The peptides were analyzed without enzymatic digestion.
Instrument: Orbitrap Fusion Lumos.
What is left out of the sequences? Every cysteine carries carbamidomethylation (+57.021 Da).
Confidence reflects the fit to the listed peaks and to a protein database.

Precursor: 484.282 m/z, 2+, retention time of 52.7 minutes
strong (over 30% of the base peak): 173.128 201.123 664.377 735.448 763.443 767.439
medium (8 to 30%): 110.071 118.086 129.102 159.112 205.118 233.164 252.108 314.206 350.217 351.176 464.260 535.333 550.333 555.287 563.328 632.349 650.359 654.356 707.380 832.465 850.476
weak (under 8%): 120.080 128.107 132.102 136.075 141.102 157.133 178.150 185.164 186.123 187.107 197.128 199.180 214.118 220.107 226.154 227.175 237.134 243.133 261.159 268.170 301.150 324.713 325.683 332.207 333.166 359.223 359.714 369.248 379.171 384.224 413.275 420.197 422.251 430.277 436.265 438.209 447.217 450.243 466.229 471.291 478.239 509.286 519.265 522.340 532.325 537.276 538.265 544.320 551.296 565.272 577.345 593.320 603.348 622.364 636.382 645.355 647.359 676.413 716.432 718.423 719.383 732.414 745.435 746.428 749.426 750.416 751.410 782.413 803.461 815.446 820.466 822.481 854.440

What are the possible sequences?
SLLVHNVSV
Probability correct: 0.99

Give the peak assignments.
imm. H = 110.071; y1+ = 118.086; a2+ = 173.128; internal NV-CO = 186.123; y2-H2O+ = 187.107; internal LL-CO = 199.180; b2+ = 201.123; y2+ = 205.118; internal NV = 214.118; internal LL = 227.175; internal VH = 237.134; internal HN = 252.108; internal NVS = 301.150; b3+ = 314.206; internal LVH = 350.217; internal VHN = 351.176; y7++ = 384.224; b4+ = 413.275; internal HNVS = 438.209; internal VHNV = 450.243; internal LVHN = 464.260; a5+ = 522.340; b5-H2O+ = 532.325; y5-H2O+ = 537.276; y5-NH3+ = 538.265; b5+ = 550.333; y5+ = 555.287; a6+ = 636.382; y6+ = 654.356; b6+ = 664.377; a7+ = 735.448; b7-H2O+ = 745.435; y7-H2O+ = 749.426; y7-NH3+ = 750.416; b7+ = 763.443; y7+ = 767.439; a8+ = 822.481; b8-H2O+ = 832.465; b8+ = 850.476

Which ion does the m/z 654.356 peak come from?
The signal at m/z 654.356 is annotated y6+: the last 6 residues (VHNVSV), charge 1+.

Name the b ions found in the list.
b2, b3, b4, b5, b6, b7 and b8.

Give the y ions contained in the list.
y1, y2, y5, y6 and y7.